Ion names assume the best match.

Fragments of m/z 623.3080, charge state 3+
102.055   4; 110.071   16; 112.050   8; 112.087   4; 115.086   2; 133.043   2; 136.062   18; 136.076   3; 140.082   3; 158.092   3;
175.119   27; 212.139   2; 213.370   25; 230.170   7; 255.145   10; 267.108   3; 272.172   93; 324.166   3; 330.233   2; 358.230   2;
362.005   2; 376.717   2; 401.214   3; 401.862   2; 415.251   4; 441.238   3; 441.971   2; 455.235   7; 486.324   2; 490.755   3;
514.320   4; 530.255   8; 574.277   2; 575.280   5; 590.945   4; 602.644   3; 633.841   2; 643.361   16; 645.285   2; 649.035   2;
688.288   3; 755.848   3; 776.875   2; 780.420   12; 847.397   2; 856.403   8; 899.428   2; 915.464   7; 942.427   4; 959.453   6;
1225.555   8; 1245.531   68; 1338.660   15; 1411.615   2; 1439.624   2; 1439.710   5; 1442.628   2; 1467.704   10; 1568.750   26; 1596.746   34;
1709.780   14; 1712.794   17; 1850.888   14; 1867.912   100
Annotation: y1 +R at 175.119, y2 +P at 272.172, y3 +E at 401.214, y4 +E at 530.255, y5 +D at 645.285, y8 +ASR at 959.453, y10 +HE at 1225.555, y13 2+ +GVE at 755.848, b1 +(+229.16)-Q at 358.230, b2 +G at 415.251, b3 +V at 514.320, b4 +E at 643.361, b5 +H at 780.420, b6 2+ +E at 455.235, b7 2+ +A at 490.755, b10 +SRD at 1338.660, b11 +E at 1467.704, b12 +E at 1596.746, b13 2+ +P at 847.397, y1-NH3 at 158.092, y2-NH3 at 255.145, y8-NH3 at 942.427, a1 at 330.233, a3 at 486.324, a11 at 1439.710, a12 at 1568.750, parent at 1867.912, internal EH at 267.108, imm E at 102.055, imm H at 110.071, imm R-NH3 at 112.087, cleaved tag at 230.170
Proposed sequence: (+229.16)-QGVEHEASRDEEPR, confident
PTMs: a TMT 6/10/11-plex tag on the N-terminus
Chemical formula: C73[13C]4H123N24[15N]O29
Theoretical neutral mass: 1866.9023 Da
Error: -0.1 ppm
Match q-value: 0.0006
Taxon: Homo sapiens
Observed mass: 1866.902 Da

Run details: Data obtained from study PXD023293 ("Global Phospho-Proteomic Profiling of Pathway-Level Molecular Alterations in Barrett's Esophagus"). In terms of species, the sample is from Homo sapiens. Experimental condition: material: esophageal biopsy; multiplexed: Barrett's esophagus, paired adjacent normal and non-Barrett's control biopsies. Digestion enzyme: trypsin. Mass spectrometer used: Q Exactive HF-X. Where isotope peaks gave a fragment's charge, it was converted to its singly charged m/z.